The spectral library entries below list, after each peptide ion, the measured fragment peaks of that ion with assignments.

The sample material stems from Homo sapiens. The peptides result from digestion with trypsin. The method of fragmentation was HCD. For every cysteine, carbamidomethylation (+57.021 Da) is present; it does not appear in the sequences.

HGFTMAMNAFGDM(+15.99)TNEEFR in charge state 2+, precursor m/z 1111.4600
110.0724	49	imm(H)
138.0562	14	?
175.1202	14	y1
195.0892	100	b2
204.0885	26	?
294.9536	9	?
322.1895	42	y2
324.1489	40	b3-18
342.1586	42	b3
425.1945	14	b4-18
443.2068	14	b4
451.2308	9	y3
556.2379	24	b5-18
574.2501	31	b5
645.2878	36	b6
694.3285	10	y5
776.3251	36	b7
878.4015	15	y7-64
890.3767	25	b8
942.4096	31	y7
961.4109	40	b9
1050.4686	12	?
1079.9799	52	?
1080.4642	15	?
1108.4802	32	b10
1114.4644	28	y9
1197.5278	29	y10-64
1244.6927	9	?
1261.5217	39	y10
1268.5812	13	?
1280.5190	11	b12
1382.5911	14	?
1447.5991	15	?
1513.6259	11	?
1514.6407	12	?
1577.6345	14	y13
1584.6615	14	?
1648.6671	12	y14
2091.0876	11	?
2135.5442	10	?
How sure: high, 99%

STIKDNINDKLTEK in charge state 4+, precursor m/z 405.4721
116.0712	46	?
129.1025	100	y1-18
130.0868	21	y1-17
143.0821	30	?
147.1131	29	y1
157.1339	36	?
161.0922	36	a2
185.1283	12	?
187.1442	32	?
189.0872	15	b2
201.1239	48	?
230.0779	17	int DN
241.0690	7	?
258.1455	6	y2-18
276.1560	14	y2
335.1956	7	?
377.2026	25	y3
395.6850	14	?
396.1841	16	?
409.2200	16	?
424.2298	20	y7(2+)
434.2285	7	?
440.2416	7	?
471.2612	8	?
472.2697	16	?
477.6019	28	y12(3+)
490.2872	29	y4
511.2823	14	y13(3+)
514.6116	6	?
524.2491	13	?
537.7885	6	y9(2+)
581.3348	35	?
595.3074	23	y10(2+)
595.8113	25	y10(2+) M+1
618.3839	13	y5
625.2933	62	?
650.8467	15	y11-17(2+)
659.3532	65	y11(2+)
733.4084	13	y6
847.4519	25	y7
How sure: high, 99%

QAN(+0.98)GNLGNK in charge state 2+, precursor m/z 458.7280
70.0296	17	?
84.0451	39	imm(Q-17)
84.0815	41	imm(K-17)
86.0972	41	imm(L/I)
101.0714	38	a1
127.0507	10	?
129.1024	100	y1-18
130.0860	9	y1-17
145.0609	11	?
147.1128	41	y1
154.0974	45	?
155.0815	92	?
172.1081	43	a2
182.0925	12	b2-18
183.0770	47	b2-17
184.6281	9	?
200.1040	13	b2
226.1181	16	?
236.9074	10	?
244.1298	10	y2-17
249.3981	9	?
261.1554	40	y2
283.1380	10	?
287.0983	36	int N(+0.98)GN
297.1189	17	b3-18
301.1513	12	y3-17
312.4261	9	?
318.1772	63	y3
355.1234	10	b4-17
431.2628	20	y4
441.2101	11	?
449.7241	60	parent-18(2+)
468.1828	17	b5-18
602.3251	35	y6
659.9689	10	?
700.3218	13	y7-17
717.3466	51	y7
733.5266	9	?
753.3200	11	b8-17
788.3874	11	y8
How sure: high, 98%